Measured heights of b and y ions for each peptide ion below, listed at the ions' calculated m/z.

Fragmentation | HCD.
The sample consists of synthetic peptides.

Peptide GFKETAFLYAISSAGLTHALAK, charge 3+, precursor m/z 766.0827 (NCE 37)
- 147.113 (59%) "y1+"
- 205.097 (12%) "b2+"
- 218.150 (34%) "y2+"
- 333.192 (15%) "b3+"
- 391.198 (21%) "b7++"
- 402.271 (19%) "y4+"
- 462.235 (26%) "b4+"
- 539.330 (41%) "y5+"
- 563.282 (16%) "b5+"
- 634.320 (33%) "b6+"
- 640.378 (33%) "y6+"
- 781.388 (50%) "b7+"
- 810.483 (66%) "y8+"
- 881.520 (22%) "y9+"
- 894.472 (96%) "b8+"
- 968.552 (36%) "y10+"
- 1055.584 (100%) "y11+"
- 1057.535 (25%) "b9+"
- 1128.572 (38%) "b10+"
- 1168.668 (27%) "y12+"
- 1239.706 (22%) "y13+"
- 1402.769 (22%) "y14+"

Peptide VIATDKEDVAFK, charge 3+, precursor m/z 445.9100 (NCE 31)
- 147.113 (47%) "y1+"
- 213.160 (22%) "b2+"
- 284.197 (1%) "b3+"
- 294.181 (26%) "y2+"
- 365.218 (13%) "y3+"
- 418.729 (16%) "y7++"
- 436.722 (10%) "b8++"
- 464.287 (15%) "y4+"
- 476.243 (18%) "y8++"
- 526.767 (38%) "y9++"
- 562.285 (100%) "y10++"
- 579.314 (9%) "y5+"
- 618.827 (25%) "y11++"
- 708.356 (21%) "y6+"
- 836.451 (10%) "y7+"
- 951.478 (13%) "y8+"
- 1052.526 (4%) "y9+"

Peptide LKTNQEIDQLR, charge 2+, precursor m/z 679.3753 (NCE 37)
- 175.119 (30%) "y1+"
- 242.186 (30%) "b2+"
- 288.203 (10%) "y2+"
- 343.234 (9%) "b3+"
- 416.262 (67%) "y3+"
- 457.277 (1%) "b4+"
- 531.289 (26%) "y4+"
- 622.833 (13%) "y10++"
- 644.373 (33%) "y5+"
- 773.415 (35%) "y6+"
- 901.474 (23%) "y7+"
- 942.489 (2%) "b8+"
- 1015.517 (44%) "y8+"
- 1116.564 (100%) "y9+"

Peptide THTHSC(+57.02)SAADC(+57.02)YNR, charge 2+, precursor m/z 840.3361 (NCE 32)
- 175.119 (12%) "y1+"
- 239.114 (100%) "b2+"
- 340.162 (38%) "b3+"
- 477.220 (12%) "b4+"
- 612.256 (46%) "y4+"
- 670.759 (52%) "y11++"
- 721.283 (48%) "y12++"
- 727.283 (9%) "y5+"
- 789.812 (24%) "y13++"
- 798.320 (19%) "y6+"
- 956.389 (16%) "y8+"
- 1116.420 (33%) "y9+"
- 1203.452 (74%) "y10+"
- 1340.511 (62%) "y11+"
- 1441.558 (32%) "y12+"

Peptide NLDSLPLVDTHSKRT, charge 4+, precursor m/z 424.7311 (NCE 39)
- 120.066 (36%) "y1+"
- 228.134 (78%) "b2+"
- 276.167 (11%) "y2+"
- 314.680 (68%) "y5++"
- 343.161 (31%) "b3+"
- 365.204 (57%) "y6++"
- 385.216 (7%) "y10+++"
- 404.262 (20%) "y3+"
- 422.717 (49%) "y7++"
- 430.193 (22%) "b4+"
- 472.251 (58%) "y8++"
- 491.294 (100%) "y4+"
- 528.793 (33%) "y9++"
- 577.320 (14%) "y10++"
- 628.353 (54%) "y5+"
- 729.400 (52%) "y6+"
- 844.427 (56%) "y7+"
- 943.496 (28%) "y8+"
- 1056.580 (10%) "y9+"

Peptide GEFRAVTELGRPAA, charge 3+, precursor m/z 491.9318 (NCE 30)
- 161.092 (5%) "y2+"
- 187.071 (12%) "b2+"
- 258.145 (11%) "y3+"
- 292.679 (7%) "y6++"
- 330.677 (3%) "b6++"
- 381.201 (3%) "b7++"
- 407.725 (2%) "y8++"
- 414.246 (5%) "y4+"
- 471.267 (100%) "y5+"
- 490.241 (6%) "b4+"
- 492.777 (8%) "y10++"
- 561.278 (10%) "b5+"
- 570.828 (3%) "y11++"
- 584.352 (66%) "y6+"
- 608.825 (3%) "b11++"
- 644.362 (37%) "y12++"
- 657.352 (5%) "b12++"
- 660.346 (28%) "b6+"
- 692.870 (5%) "b13++"
- 713.394 (25%) "y7+"
- 761.394 (14%) "b7+"
- 814.442 (18%) "y8+"
- 890.437 (33%) "b8+"

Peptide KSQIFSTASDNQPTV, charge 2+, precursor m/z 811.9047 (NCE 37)
- 118.086 (2%) "y1+"
- 216.134 (4%) "b2+"
- 219.134 (53%) "y2+"
- 316.187 (100%) "y3+"
- 344.193 (9%) "b3+"
- 444.245 (1%) "y4+"
- 457.277 (18%) "b4+"
- 590.286 (1%) "b11++"
- 604.345 (17%) "b5+"
- 654.315 (3%) "b12++"
- 691.377 (9%) "b6+"
- 792.425 (9%) "b7+"
- 863.462 (10%) "b8+"
- 950.494 (4%) "b9+"
- 1065.521 (13%) "b10+"
- 1179.564 (8%) "b11+"
- 1307.623 (7%) "b12+"

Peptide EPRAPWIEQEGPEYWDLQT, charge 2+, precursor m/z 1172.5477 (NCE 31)
- 120.066 (8%) "y1+"
- 227.103 (51%) "b2+"
- 248.124 (84%) "y2+"
- 361.208 (29%) "y3+"
- 383.204 (37%) "b3+"
- 454.241 (44%) "b4+"
- 647.315 (8%) "b11++"
- 662.314 (29%) "y5+"
- 737.373 (43%) "b6+"
- 760.362 (10%) "b13++"
- 841.894 (20%) "b14++"
- 850.457 (100%) "b7+"
- 934.934 (10%) "b15++"
- 979.500 (78%) "b8+"
- 992.447 (16%) "b16++"
- 1051.473 (13%) "y8+"
- 1107.558 (67%) "b9+"
- 1236.601 (81%) "b10+"
- 1293.622 (58%) "b11+"
- 1390.675 (16%) "b12+"
- 1519.718 (49%) "b13+"
- 1682.781 (22%) "b14+"
- 1868.860 (10%) "b15+"
- 1983.887 (10%) "b16+"

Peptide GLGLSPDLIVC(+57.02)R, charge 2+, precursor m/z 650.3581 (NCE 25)
- 171.113 (8%) "b2+"
- 175.119 (2%) "y1+"
- 228.134 (19%) "b3+"
- 335.150 (4%) "y2+"
- 341.218 (13%) "b4+"
- 428.250 (27%) "b5+"
- 434.218 (9%) "y3+"
- 436.737 (20%) "y7++"
- 480.253 (19%) "y8++"
- 536.795 (2%) "y9++"
- 547.302 (7%) "y4+"
- 565.305 (8%) "y10++"
- 660.386 (6%) "y5+"
- 753.414 (2%) "b8+"
- 775.413 (4%) "y6+"
- 866.498 (3%) "b9+"
- 872.466 (100%) "y7+"
- 959.498 (73%) "y8+"
- 1072.582 (3%) "y9+"
- 1129.603 (12%) "y10+"

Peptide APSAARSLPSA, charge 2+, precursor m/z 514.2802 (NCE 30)
- 169.097 (25%) "b2+"
- 177.087 (5%) "y2+"
- 256.129 (16%) "b3+"
- 274.140 (81%) "y3+"
- 327.166 (4%) "b4+"
- 377.714 (10%) "b8++"
- 387.224 (2%) "y4+"
- 398.203 (2%) "b5+"
- 426.240 (13%) "b9++"
- 469.756 (23%) "b10++"
- 474.256 (2%) "y5+"
- 478.762 (100%) "y10++"
- 554.305 (3%) "b6+"
- 630.357 (10%) "y6+"
- 641.337 (6%) "b7+"
- 701.394 (18%) "y7+"
- 754.421 (70%) "b8+"
- 772.431 (24%) "y8+"
- 859.463 (89%) "y9+"
- 938.505 (3%) "b10+"
- 956.516 (9%) "y10+"

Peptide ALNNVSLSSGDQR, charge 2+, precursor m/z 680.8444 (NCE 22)
- 175.119 (1%) "y1+"
- 185.128 (5%) "b2+"
- 299.171 (5%) "b3+"
- 303.178 (8%) "y2+"
- 413.214 (9%) "b4+"
- 418.204 (2%) "y3+"
- 475.226 (8%) "y4+"
- 512.283 (38%) "b5+"
- 562.258 (14%) "y5+"
- 588.784 (15%) "y11++"
- 599.315 (5%) "b6+"
- 645.326 (3%) "y12++"
- 649.290 (33%) "y6+"
- 712.399 (5%) "b7+"
- 762.374 (17%) "y7+"
- 799.431 (3%) "b8+"
- 849.406 (100%) "y8+"
- 886.463 (1%) "b9+"
- 948.474 (12%) "y9+"
- 1058.511 (3%) "b11+"
- 1062.517 (9%) "y10+"
- 1176.560 (6%) "y11+"

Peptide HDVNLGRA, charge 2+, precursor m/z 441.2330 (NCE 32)
- 253.093 (57%) "b2+"
- 303.178 (6%) "y3+"
- 352.162 (5%) "b3+"
- 396.709 (6%) "b7++"
- 416.262 (7%) "y4+"
- 466.204 (5%) "b4+"
- 530.305 (24%) "y5+"
- 579.289 (2%) "b5+"
- 629.373 (70%) "y6+"
- 636.310 (1%) "b6+"
- 744.400 (100%) "y7+"

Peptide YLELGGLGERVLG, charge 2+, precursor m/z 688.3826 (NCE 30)
- 189.123 (8%) "y2+"
- 277.155 (68%) "b2+"
- 406.197 (53%) "b3+"
- 444.293 (6%) "y4+"
- 485.788 (1%) "y10++"
- 519.281 (6%) "b4+"
- 544.790 (6%) "b10++"
- 550.309 (2%) "y11++"
- 573.336 (5%) "y5+"
- 576.303 (2%) "b5+"
- 594.325 (3%) "b11++"
- 606.851 (2%) "y12++"
- 630.357 (37%) "y6+"
- 633.324 (3%) "b6+"
- 743.441 (9%) "y7+"
- 800.462 (28%) "y8+"
- 857.484 (100%) "y9+"
- 970.568 (55%) "y10+"
- 1088.573 (3%) "b10+"
- 1099.611 (53%) "y11+"
- 1187.642 (7%) "b11+"
- 1212.695 (4%) "y12+"

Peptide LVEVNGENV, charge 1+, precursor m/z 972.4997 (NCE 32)
- 118.086 (1%) "y1+"
- 213.160 (70%) "b2+"
- 232.129 (23%) "y2+"
- 342.202 (100%) "b3+"
- 361.172 (3%) "y3+"
- 418.193 (4%) "y4+"
- 441.271 (16%) "b4+"
- 532.236 (11%) "y5+"
- 555.314 (7%) "b5+"
- 612.335 (7%) "b6+"
- 631.305 (7%) "y6+"
- 741.378 (5%) "b7+"
- 760.347 (2%) "y7+"